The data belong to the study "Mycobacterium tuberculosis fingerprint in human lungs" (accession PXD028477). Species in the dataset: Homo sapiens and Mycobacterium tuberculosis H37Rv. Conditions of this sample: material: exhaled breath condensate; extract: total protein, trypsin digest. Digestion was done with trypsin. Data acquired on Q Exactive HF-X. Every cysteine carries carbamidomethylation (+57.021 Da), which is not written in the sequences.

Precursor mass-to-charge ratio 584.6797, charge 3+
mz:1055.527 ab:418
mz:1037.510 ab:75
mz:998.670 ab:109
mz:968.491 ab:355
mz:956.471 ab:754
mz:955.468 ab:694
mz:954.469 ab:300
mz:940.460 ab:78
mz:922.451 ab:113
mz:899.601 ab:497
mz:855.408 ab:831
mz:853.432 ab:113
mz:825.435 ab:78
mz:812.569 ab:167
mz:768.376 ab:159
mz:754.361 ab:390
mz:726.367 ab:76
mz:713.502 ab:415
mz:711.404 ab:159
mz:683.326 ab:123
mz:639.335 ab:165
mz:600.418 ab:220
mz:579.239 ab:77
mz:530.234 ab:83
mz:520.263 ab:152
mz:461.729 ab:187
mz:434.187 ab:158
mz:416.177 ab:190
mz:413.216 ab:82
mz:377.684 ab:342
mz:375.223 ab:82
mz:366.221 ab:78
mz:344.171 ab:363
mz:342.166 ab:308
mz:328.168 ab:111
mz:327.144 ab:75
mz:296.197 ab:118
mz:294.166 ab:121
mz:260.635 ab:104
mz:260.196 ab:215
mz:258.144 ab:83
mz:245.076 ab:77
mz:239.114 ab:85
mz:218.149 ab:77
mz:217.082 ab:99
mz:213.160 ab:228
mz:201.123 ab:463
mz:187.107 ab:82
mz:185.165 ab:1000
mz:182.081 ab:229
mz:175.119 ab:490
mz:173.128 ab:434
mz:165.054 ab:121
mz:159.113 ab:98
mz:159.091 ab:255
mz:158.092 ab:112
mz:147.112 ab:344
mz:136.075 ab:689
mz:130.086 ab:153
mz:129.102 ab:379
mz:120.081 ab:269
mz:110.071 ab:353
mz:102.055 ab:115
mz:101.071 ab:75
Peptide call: RHPEYAVSVLLRLAK [99%]
Modifications: none | Theoretical neutral mass: 1751.0206 Da | Error: -1.9 ppm | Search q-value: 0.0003 | Taxon: Bos taurus | Neutral mass: 1751.017 Da
Fragment annotation: 102.055: imm(E); 110.071: imm(H); 129.102: y1-H2O; 130.086: y1-NH3; 136.075: imm(Y); 147.112: y1; 187.107: b3-H2O++; 201.123: y2-NH3; 218.149: y2; 258.144: AVS internal; 260.635: b4++; 294.166: b2; 342.166: b5++; 377.684: b6++; 461.729: b8-H2O++; 520.263: b4; 600.418: y5; 683.326: b5; 711.404: b12++; 713.502: y6; 726.367: a6; 754.361: b6; 812.569: y7; 825.435: a7; 853.432: b7; 899.601: y8; 922.451: b8-H2O; 940.460: b8; 998.670: y9